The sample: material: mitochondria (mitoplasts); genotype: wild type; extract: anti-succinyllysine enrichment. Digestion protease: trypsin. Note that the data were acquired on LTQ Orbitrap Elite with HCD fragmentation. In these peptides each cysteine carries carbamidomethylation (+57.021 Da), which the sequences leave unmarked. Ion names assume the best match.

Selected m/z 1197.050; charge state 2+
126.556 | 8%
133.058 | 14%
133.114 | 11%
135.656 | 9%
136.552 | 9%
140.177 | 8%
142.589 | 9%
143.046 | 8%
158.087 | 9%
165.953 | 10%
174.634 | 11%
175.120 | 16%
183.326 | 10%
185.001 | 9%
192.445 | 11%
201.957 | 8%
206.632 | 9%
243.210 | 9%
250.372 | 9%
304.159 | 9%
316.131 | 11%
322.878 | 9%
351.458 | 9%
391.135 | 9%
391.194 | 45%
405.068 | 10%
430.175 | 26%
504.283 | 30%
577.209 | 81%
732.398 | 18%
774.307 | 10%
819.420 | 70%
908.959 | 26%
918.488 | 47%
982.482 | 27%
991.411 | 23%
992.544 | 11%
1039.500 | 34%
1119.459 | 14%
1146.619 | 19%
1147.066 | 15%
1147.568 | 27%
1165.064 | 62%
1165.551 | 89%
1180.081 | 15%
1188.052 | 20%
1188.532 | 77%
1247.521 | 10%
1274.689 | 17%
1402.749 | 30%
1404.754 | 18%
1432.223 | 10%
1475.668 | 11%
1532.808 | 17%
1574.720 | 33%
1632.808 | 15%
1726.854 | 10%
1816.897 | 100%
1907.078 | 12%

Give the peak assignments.
175.120	y1
304.159	y2
391.194	y3
504.283	y4
732.398	y5
819.420	y6
918.488	y7
1146.619	y9
1274.689	y10
1402.749	y11
1632.808	y13
1816.897	y15
908.959	y15^2
982.482	y16^2
1039.500	y17^2
316.131	b2
430.175	b3
577.209	b4
1119.459	b9
1247.521	b10
1165.064	parent-64^2
1188.052	parent-18^2
1188.532	parent-17^2

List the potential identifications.
WENM(+15.99)PSTEQQDIVSK(+100.02)LSER (very high)

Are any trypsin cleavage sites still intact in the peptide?
No missed sites.

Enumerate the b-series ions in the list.
b2, b3, b4, b9 and b10.

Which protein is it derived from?
Cytochrome c oxidase subunit 5A, mitochondrial (COX5A, P00424), residues 38 to 56.